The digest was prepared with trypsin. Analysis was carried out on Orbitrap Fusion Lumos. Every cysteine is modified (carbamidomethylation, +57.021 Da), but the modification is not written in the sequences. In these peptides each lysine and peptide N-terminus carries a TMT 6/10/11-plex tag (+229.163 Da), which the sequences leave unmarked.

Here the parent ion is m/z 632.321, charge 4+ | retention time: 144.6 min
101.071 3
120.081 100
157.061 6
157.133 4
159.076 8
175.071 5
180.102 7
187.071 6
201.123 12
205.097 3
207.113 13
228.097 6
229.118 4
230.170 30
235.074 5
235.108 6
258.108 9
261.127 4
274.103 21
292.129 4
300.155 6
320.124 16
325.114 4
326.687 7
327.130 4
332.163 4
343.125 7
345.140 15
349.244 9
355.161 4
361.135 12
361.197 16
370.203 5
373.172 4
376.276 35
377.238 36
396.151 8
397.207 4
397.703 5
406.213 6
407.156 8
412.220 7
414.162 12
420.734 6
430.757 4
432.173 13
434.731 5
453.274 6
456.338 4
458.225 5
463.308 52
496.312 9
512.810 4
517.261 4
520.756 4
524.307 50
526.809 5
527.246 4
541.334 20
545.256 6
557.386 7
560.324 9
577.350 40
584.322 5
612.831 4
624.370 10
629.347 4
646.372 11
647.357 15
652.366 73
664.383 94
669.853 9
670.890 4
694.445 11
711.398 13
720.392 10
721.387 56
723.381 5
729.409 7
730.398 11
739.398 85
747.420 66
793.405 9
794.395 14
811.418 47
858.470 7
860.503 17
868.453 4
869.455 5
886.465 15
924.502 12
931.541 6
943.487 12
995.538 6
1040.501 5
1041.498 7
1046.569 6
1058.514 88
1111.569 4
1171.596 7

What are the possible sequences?
1. FFQSFGDLSSADAIM[+15.9949]SNSK - high

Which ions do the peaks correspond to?
101.07 is Imm-Q | 120.08 is Imm-F | 157.06 is int SS-H2O | 159.08 is int SA | 175.07 is int SS | 187.07 is int AD | 201.12 is int LS | 205.10 is int FG | 207.11 is int SF-CO | 229.12 is int DL | 230.17 is cleaved tag | 235.07 is int M[+15.9949]S | 235.11 is int SF | 258.11 is int ADA | 261.13 is int IM[+15.9949] | 274.10 is int SAD | 292.13 is int SFG | 300.16 is int DAI | 320.12 is int FGD | 332.16 is int AIM[+15.9949] | 345.14 is int SADA | 349.24 is a1 | 361.14 is int SSAD | 373.17 is int GDLS | 376.28 is y1 | 377.24 is b1 | 397.21 is y5-H2O^2 | 397.70 is y5-NH3^2 | 406.21 is y5^2 | 407.16 is int SFGD | 463.31 is y2 | 496.31 is a2 | 524.31 is b2 | 560.32 is y3-NH3 | 577.35 is y3 | 624.37 is a3 | 646.37 is y4-H2O | 647.36 is y4-NH3 | 652.37 is b3 | 664.38 is y4 | 711.40 is a4 | 721.39 is b4-H2O | 739.40 is b4 | 747.42 is y5-CH4SO | 793.41 is y5-H2O | 794.40 is y5-NH3 | 811.42 is y5 | 858.47 is a5 | 860.50 is y6-CH4SO | 868.45 is b5-H2O | 886.47 is b5 | 924.50 is y6 | 931.54 is y7-CH4SO | 943.49 is b6 | 995.54 is y7 | 1040.50 is b7-H2O | 1046.57 is y8-CH4SO | 1058.51 is b7 | 1171.60 is b8